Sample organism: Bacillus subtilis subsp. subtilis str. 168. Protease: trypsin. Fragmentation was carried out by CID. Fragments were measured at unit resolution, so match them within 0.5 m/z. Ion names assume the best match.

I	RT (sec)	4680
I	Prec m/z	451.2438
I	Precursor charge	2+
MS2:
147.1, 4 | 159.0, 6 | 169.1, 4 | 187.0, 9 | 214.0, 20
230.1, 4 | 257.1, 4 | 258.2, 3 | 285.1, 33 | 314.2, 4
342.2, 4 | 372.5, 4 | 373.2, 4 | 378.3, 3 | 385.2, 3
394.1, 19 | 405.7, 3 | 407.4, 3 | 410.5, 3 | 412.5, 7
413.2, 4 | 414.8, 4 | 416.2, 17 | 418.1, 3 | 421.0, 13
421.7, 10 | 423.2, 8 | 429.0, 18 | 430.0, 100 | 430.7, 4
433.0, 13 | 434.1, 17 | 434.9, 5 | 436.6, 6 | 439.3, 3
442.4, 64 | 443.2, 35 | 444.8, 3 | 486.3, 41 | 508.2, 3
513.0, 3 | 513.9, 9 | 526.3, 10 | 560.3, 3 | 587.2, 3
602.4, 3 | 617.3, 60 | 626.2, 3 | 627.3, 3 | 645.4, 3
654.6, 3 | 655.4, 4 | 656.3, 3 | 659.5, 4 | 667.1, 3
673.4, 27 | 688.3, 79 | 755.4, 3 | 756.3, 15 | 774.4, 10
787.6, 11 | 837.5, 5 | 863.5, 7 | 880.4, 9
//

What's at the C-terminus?
K (lysine).

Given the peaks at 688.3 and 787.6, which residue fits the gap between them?
Spacing 99.3 -> valine (V), residue mass 99.1.

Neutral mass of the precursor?
900.473 Da [(m/z − 1.00728) × 2].

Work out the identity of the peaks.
{"147.1": "y1", "486.3": "y4", "617.3": "y5", "688.3": "y6", "787.6": "y7", "394.1": "y7 2+", "214.0": "b2", "285.1": "b3", "416.2": "b4", "755.4": "b7", "257.1": "a3", "442.4": "p-H2O 2+"}

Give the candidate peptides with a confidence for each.
[+43.0058]-AVAMPLEK (0.85)